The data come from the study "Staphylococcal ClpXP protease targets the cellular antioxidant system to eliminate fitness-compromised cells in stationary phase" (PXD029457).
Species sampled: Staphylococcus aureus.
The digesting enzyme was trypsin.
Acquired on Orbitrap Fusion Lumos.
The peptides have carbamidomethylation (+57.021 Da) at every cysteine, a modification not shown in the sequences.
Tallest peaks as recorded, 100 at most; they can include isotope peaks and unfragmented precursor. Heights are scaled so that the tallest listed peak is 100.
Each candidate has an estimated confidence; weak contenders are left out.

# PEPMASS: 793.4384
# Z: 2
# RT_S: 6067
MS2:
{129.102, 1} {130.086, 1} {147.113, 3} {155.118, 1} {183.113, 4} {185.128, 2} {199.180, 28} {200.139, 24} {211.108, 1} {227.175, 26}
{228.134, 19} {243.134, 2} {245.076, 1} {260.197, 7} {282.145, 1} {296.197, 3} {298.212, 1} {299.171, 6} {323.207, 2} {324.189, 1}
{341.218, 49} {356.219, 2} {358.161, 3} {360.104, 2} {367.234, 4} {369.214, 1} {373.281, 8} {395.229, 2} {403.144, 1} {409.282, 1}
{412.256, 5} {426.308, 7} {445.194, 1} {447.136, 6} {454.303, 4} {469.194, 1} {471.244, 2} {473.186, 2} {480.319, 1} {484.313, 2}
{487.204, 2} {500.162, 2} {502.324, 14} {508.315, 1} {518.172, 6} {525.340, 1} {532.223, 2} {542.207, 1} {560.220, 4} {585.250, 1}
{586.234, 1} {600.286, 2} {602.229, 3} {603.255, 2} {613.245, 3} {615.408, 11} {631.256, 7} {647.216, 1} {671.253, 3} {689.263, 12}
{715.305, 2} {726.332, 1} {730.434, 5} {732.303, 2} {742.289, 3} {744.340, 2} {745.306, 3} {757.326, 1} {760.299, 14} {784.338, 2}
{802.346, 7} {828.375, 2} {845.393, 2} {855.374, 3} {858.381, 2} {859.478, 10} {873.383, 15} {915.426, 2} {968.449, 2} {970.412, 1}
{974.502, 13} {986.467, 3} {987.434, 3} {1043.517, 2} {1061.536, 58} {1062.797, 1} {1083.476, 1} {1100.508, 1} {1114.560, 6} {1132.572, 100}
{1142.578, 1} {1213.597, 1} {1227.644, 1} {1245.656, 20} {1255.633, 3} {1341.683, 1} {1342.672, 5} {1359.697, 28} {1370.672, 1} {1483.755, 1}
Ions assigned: 147.113 y1, 260.197 y2, 373.281 y3, 502.324 y4, 615.408 y5, 730.434 y6, 859.478 y7, 974.502 y8, 1061.536 y9, 1132.572 y10, 1245.656 y11, 1359.697 y12, 227.175 b2, 341.218 b3, 454.303 b4, 525.340 b5, 1213.597 b11, 129.102 y1-18, 130.086 y1-17, 484.313 y4-18, 1043.517 y9-18, 1114.560 y10-18, 1227.644 y11-18, 1341.683 y12-18, 1342.672 y12-17, 323.207 b3-18, 324.189 b3-17, 508.315 b5-17, 199.180 a2, 426.308 a4, 185.128 internal-IA, 200.139 internal-LN-28, 228.134 internal-LN, 243.134 internal-IE, 245.076 internal-DE, 299.171 internal-NIA, 356.219 internal-IEI, 358.161 internal-EDI, 360.104 internal-DED, 403.144 internal-ASDE, 412.256 internal-LNIA, 447.136 internal-SDED, 471.244 internal-DIEI, 473.186 internal-DEDI, 487.204 internal-EDIE
Candidate: LLNIASDEDIEILK
P(correct): 0.99
Molecular formula: C70H120N16O25
Precursor mass error: +0.8 ppm
Bonds covered: 12 of 13
From protein: Phosphoribosylaminoimidazole-succinocarboxamide synthase (purC, P65891)
Protein's organism: Staphylococcus aureus
Observed mass: 1584.862 Da
Residues whose order the peaks leave open: none